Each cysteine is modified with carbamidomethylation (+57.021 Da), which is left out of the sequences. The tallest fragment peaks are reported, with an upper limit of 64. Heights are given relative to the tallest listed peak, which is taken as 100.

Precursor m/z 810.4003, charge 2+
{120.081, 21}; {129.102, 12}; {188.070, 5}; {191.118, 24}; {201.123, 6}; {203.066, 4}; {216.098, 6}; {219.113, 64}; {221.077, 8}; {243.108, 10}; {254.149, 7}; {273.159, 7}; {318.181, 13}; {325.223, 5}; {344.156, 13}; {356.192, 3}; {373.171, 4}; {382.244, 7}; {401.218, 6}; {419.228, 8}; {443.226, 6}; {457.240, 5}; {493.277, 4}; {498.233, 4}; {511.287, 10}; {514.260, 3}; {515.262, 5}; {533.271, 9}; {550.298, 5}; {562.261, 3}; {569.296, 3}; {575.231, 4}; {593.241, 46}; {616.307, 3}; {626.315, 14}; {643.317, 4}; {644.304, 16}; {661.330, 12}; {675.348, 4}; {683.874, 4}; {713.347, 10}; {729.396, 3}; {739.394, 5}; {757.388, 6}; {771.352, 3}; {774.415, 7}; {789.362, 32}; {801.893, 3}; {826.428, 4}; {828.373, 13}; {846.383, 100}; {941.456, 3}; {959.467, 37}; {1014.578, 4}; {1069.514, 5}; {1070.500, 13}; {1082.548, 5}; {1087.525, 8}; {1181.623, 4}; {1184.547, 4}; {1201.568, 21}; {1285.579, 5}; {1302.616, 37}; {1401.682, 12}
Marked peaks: 221.077 y2 +SD; 593.241 y5 +KED; 789.362 y7 +PV; 846.383 y8 +G; 959.467 y9 +I; 1087.525 y10 +Q; 1201.568 y11 +N; 1302.616 y12 +T; 1401.682 y13 +V; 219.113 b2 +FA; 318.181 b3 +V; 419.228 b4 +T; 533.271 b5 +N; 661.330 b6 +Q; 774.415 b7 +I; 203.066 y2-H2O; 575.231 y5-H2O; 771.352 y7-H2O; 828.373 y8-H2O; 941.456 y9-H2O; 1069.514 y10-H2O; 1070.500 y10-NH3; 1184.547 y11-NH3; 1285.579 y12-NH3; 401.218 b4-H2O; 515.262 b5-H2O; 643.317 b6-H2O; 644.304 b6-NH3; 757.388 b7-NH3; 191.118 a2; 801.893 precursor-NH3^2+; 201.123 int. VT; 216.098 int. TN; 243.108 int. NQ; 254.149 int. GPV; 325.223 int. PVK; 344.156 int. TNQ; 356.192 int. NQI; 373.171 int. KED; 382.244 int. GPVK; 443.226 int. VTNQ; 457.240 int. TNQI; 569.296 int. PVKED; 120.081 imm F
Proposed peptide: FAVTNQIGPVKEDSD [99%]
Modifications: none
Elemental formula: C70H110N18O26
Calculated mass: 1618.7839 Da
Precursor mass error: +1.3 ppm
Explained intensity: 85%
Bond coverage: 9 of 14
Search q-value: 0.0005
Protein: Nidogen-2 (NID2, Q14112)
Organism: Homo sapiens

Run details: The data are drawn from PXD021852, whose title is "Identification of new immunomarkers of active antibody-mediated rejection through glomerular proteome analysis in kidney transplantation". The biological source of the sample is Homo sapiens. Experimental condition: material: laser-microdissected glomeruli from FFPE kidney allograft biopsy. Digestion: trypsin. Instrument for these spectra: Orbitrap Fusion Lumos.